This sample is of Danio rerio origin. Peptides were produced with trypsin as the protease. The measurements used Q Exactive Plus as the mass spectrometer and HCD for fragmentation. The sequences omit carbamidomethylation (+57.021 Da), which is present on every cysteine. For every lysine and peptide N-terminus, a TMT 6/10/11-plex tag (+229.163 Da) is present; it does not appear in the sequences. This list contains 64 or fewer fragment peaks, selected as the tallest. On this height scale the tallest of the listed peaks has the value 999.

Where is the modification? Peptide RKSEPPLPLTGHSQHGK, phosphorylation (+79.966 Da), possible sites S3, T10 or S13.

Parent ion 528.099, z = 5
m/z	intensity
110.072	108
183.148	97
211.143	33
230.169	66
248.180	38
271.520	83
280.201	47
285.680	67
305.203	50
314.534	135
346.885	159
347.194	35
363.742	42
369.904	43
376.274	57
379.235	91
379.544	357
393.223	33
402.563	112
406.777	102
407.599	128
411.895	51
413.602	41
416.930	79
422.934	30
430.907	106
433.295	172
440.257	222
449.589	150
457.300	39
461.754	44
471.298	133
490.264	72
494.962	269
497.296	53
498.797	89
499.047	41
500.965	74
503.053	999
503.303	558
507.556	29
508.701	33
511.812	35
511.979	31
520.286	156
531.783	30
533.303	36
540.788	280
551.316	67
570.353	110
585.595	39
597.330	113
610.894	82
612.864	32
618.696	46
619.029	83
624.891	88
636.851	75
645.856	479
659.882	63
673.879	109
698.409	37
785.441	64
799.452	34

Answer: S3 (RKS(ph)EPPLPLTGHSQHGK). Localization to S3 is in line with b5+++ at 379.544, y8++ at 540.788 and y10++ at 645.856; localization to T10 is not. Evidence: b5+++ at 379.544, y8++ at 540.788 and y10++ at 645.856. Fits S3. Does not fit S13.

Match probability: 0.99
Explained peaks: 110.072 is imm(H), 183.148 is internal PL-CO, 211.143 is internal PL, 230.169 is whole tag, 285.680 is y3++, 347.194 is b4+++, 376.274 is y1+, 379.544 is b5+++, 393.223 is y5++, 406.777 is b3-H3PO4++, 411.895 is b6+++, 430.907 is y10+++, 433.295 is y2+, 449.589 is b7+++, 461.754 is y6++, 471.298 is b4-H3PO4++, 490.264 is y7++, 520.286 is b4++, 531.783 is y8-H2O++, 533.303 is y13+++, 540.788 is y8++, 570.353 is y3+, 597.330 is y9++, 624.891 is b7-H3PO4++, 636.851 is y10-H2O++, 645.856 is y10++, 673.879 is b7++, 698.409 is y4+, 785.441 is y5+, 799.452 is y13++